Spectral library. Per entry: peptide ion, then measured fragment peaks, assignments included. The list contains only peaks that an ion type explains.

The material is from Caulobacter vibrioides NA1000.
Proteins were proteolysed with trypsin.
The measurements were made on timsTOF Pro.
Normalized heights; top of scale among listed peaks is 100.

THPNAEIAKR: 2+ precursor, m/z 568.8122
221.101 2 b2-H2O
239.111 23 b2
336.172 2 b3
509.777 4 y9-NH3^2
518.290 6 y9^2
560.301 3 parent-NH3^2
687.417 6 y6
745.348 2 b7-H2O
801.448 6 y7
881.496 6 y8-NH3
898.503 100 y8
962.499 2 b9
1136.617 52 parent
Estimated probability: 0.99

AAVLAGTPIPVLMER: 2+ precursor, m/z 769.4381
224.137 5 b3-H2O
242.150 16 b3
327.238 8 a4
355.234 11 b4
426.274 9 b5
483.296 8 b6
639.864 7 y12-H2O^2
760.440 26 parent-H2O^2
857.486 7 y7
954.539 100 y8
1055.592 7 y9
1112.615 40 y10
1183.655 34 y11
1296.736 16 y12
Estimated probability: 0.99

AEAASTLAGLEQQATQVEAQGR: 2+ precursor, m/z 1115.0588
232.139 3 y2
360.196 3 y3
430.195 1 b5
431.235 7 y4
513.233 2 b6-H2O
560.277 12 y5
608.303 2 y11^2
626.314 5 b7-H2O
644.328 3 b7
659.346 6 y6
697.348 7 b8-H2O
715.361 6 b8
754.375 3 b9-H2O
772.384 2 b9
787.402 4 y7
867.456 1 b10-H2O
885.474 3 b10
888.457 6 y8
959.485 4 y9
996.501 2 b11-H2O
1087.557 2 y10
1142.559 2 b12
1215.611 4 y11
1341.644 2 b14
1344.652 2 y12
1514.751 3 y14
1698.883 1 y16
1957.996 2 y19
2229.106 100 parent
Estimated probability: 0.99